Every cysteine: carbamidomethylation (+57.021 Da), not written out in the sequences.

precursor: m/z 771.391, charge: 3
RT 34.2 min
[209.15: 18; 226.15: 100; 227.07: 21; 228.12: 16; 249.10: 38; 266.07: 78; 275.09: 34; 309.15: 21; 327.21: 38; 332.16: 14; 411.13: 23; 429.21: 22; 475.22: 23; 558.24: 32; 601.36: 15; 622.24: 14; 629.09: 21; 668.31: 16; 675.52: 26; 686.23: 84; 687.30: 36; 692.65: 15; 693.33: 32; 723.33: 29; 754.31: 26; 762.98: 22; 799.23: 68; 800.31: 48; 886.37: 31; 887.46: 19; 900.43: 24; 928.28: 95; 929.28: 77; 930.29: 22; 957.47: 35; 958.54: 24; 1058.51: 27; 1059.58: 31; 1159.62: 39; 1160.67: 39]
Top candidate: HQYEAGLEPQTTAYTFTVKK - 99%
Modifications: none | Formula: C105H158N26O33 | Share of listed intensity explained: 57% | Protein: D-alanine aminotransferase (dat, O07597) | Species: Bacillus subtilis | Stretches of unproven order: H1-Q2, P9-Q10, T17-V18
Fragment matches:
  266.07 b2
  275.09 y2
  411.13 b3-H2O
  429.21 b3
  475.22 y4
  558.24 b4
  622.24 y5
  629.09 b5
  686.23 b6
  687.30 b6 M+1
  693.33 y12^2
  723.33 y6
  799.23 b7
  886.37 y7
  887.46 y7 M+1
  900.43 a8
  928.28 b8
  957.47 y8
  958.54 y8 M+1
  1058.51 y9
  1159.62 y10

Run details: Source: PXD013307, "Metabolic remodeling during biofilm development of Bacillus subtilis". The biological source of the sample is Bacillus subtilis subsp. subtilis NCIB 3610 = ATCC 6051 = DSM 10. Digestion enzyme: trypsin. Fragmentation | HCD. Fragments were measured at unit resolution, so match them within 0.5 m/z.